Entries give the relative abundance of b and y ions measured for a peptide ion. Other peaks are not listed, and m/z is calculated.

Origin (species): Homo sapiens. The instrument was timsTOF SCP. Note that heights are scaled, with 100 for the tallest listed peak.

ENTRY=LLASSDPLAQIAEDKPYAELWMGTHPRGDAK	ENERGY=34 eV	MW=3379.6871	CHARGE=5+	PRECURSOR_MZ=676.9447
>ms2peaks
227.175 = 77 <b2>; 390.198 = 74 <y4>; 390.709 = 83 <y7++>
535.264 = 95 <y10++>; 546.299 = 38 <y5>; 587.304 = 54 <b6>
628.304 = 88 <y11++>; 643.352 = 77 <y6>; 684.356 = 80 <b7>
780.411 = 20 <y7>; 784.886 = 100 <y14++>; 797.440 = 27 <b8>
866.417 = 78 <y15++>; 868.477 = 50 <b9>; 881.459 = 23 <y8>
914.944 = 80 <y16++>; 938.480 = 66 <y9>; 942.491 = 67 <b18++>
1036.505 = 67 <y18++>; 1069.521 = 39 <y10>
END

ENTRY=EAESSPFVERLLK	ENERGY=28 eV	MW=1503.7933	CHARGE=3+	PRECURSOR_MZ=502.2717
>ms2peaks
330.130 = 62 <b3>; 452.784 = 55 <y7++>; 501.311 = 100 <y8++>
529.382 = 38 <y4>; 544.827 = 66 <y9++>; 588.343 = 65 <y10++>
652.864 = 71 <y11++>; 658.425 = 80 <y5>; 688.383 = 64 <y12++>
757.493 = 55 <y6>; 904.561 = 55 <y7>; 1001.614 = 32 <y8>
1088.646 = 48 <y9>
END

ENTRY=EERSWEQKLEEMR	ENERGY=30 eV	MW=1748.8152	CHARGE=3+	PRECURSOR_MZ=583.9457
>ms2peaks
259.092 = 23 <b2>; 306.159 = 69 <y2>; 339.168 = 9 <y5++>
403.215 = 59 <y6++>; 409.177 = 47 <b6++>; 415.194 = 36 <b3>
435.202 = 82 <y3>; 467.245 = 46 <y7++>; 473.207 = 44 <b7++>
502.226 = 27 <b4>; 531.766 = 48 <y8++>; 537.254 = 52 <b8++>
564.245 = 92 <y4>; 593.796 = 88 <b9++>; 624.806 = 26 <y9++>
658.318 = 44 <b10++>; 668.322 = 54 <y10++>; 677.329 = 100 <y5>
688.305 = 32 <b5>; 722.839 = 45 <b11++>; 746.372 = 31 <y11++>
788.359 = 33 <b12++>; 805.424 = 83 <y6>; 817.348 = 75 <b6>
933.482 = 40 <y7>; 945.406 = 50 <b7>; 1062.525 = 10 <y8>
1073.501 = 40 <b8>
END

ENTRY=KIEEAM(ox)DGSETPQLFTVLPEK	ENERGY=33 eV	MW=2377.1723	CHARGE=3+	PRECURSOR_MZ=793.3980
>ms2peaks
371.229 = 58 <b3>; 373.208 = 50 <y3>; 417.242 = 58 <y7++>
486.292 = 50 <y4>; 489.216 = 83 <b9++>; 500.271 = 27 <b4>
553.737 = 61 <b10++>; 571.309 = 41 <b5>; 586.340 = 100 <y10++>
604.261 = 74 <b11++>; 636.864 = 47 <y11++>; 686.408 = 52 <y6>
716.817 = 76 <b13++>; 773.359 = 53 <b14++>; 833.477 = 53 <y7>
890.392 = 47 <b8>; 946.561 = 45 <y8>; 977.424 = 42 <b9>
1004.483 = 52 <y18++>; 1074.619 = 62 <y9>; 1171.672 = 25 <y10>
1207.515 = 52 <b11>
END

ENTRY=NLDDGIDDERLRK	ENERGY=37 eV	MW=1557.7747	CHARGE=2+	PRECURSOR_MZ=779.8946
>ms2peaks
343.161 = 86 <b3>; 416.298 = 83 <y3>; 458.188 = 51 <b4>
572.399 = 59 <y4>; 701.442 = 57 <y5>; 743.321 = 100 <b7>
816.469 = 87 <y6>; 858.348 = 52 <b8>
END

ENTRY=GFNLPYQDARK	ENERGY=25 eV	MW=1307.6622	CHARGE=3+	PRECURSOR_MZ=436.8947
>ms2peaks
374.251 = 34 <y3>; 439.230 = 60 <y7++>; 489.278 = 82 <y4>
495.772 = 72 <y8++>; 581.786 = 100 <b10++>; 617.337 = 61 <y5>
780.400 = 56 <y6>; 877.453 = 42 <y7>
END

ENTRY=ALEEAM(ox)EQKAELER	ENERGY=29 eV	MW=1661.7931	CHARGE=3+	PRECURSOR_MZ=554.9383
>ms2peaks
314.171 = 33 <b3>; 373.214 = 39 <y6++>; 417.246 = 65 <y3>
437.243 = 54 <y7++>; 443.214 = 30 <b4>; 501.764 = 39 <y8++>
546.288 = 83 <y4>; 575.282 = 88 <y9++>; 610.801 = 55 <y10++>
617.325 = 53 <y5>; 661.286 = 32 <b6>; 675.322 = 70 <y11++>
739.843 = 100 <y12++>; 744.848 = 35 <b13++>; 745.420 = 26 <y6>
796.385 = 17 <y13++>; 873.479 = 17 <y7>; 918.387 = 30 <b8>
1002.521 = 27 <y8>; 1046.482 = 27 <b9>; 1149.557 = 24 <y9>
END

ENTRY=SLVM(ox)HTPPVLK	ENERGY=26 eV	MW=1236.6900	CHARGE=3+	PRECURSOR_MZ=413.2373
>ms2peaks
260.197 = 67 <y2>; 300.192 = 41 <b3>; 391.697 = 69 <b7++>
396.242 = 68 <y7++>; 447.227 = 29 <b4>; 456.318 = 42 <y4>
469.760 = 78 <y8++>; 519.294 = 100 <y9++>; 553.371 = 80 <y5>
584.286 = 5 <b5>; 654.419 = 54 <y6>; 685.334 = 59 <b6>
791.477 = 56 <y7>
END

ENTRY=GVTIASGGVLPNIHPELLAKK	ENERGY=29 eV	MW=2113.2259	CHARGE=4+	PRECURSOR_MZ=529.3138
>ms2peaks
346.245 = 100 <y3>; 524.829 = 88 <y9++>; 630.377 = 97 <y11++>
643.341 = 63 <b8>; 701.456 = 37 <y6>; 742.409 = 75 <b9>
798.508 = 57 <y7>; 935.567 = 47 <y8>
END

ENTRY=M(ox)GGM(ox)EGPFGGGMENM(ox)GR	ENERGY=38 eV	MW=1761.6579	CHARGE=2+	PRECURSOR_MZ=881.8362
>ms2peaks
409.121 = 100 <b4>; 493.219 = 71 <y4>; 538.164 = 96 <b5>
595.185 = 65 <b6>; 692.238 = 72 <b7>; 753.302 = 69 <y6>
810.323 = 64 <y7>; 839.306 = 94 <b8>; 867.345 = 60 <y8>
924.366 = 35 <y9>; 1071.435 = 34 <y10>; 1168.487 = 38 <y11>
END

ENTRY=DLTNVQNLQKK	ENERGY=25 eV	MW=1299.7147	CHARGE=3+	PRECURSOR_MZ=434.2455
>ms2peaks
403.266 = 82 <y3>; 486.285 = 88 <y8++>; 516.350 = 65 <y4>
536.809 = 90 <y9++>; 630.393 = 49 <y5>; 758.452 = 49 <y6>
785.379 = 51 <b7>; 857.520 = 51 <y7>; 971.563 = 100 <y8>
END

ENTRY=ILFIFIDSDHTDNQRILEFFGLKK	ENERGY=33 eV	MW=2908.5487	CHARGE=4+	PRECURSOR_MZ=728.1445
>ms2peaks
227.175 = 93 <b2>; 374.244 = 64 <b3>; 487.328 = 44 <b4>
592.382 = 44 <y5>; 634.396 = 35 <b5>; 830.404 = 76 <b14++>
854.973 = 100 <y14++>; 981.016 = 83 <y16++>; 1082.045 = 56 <y18++>
END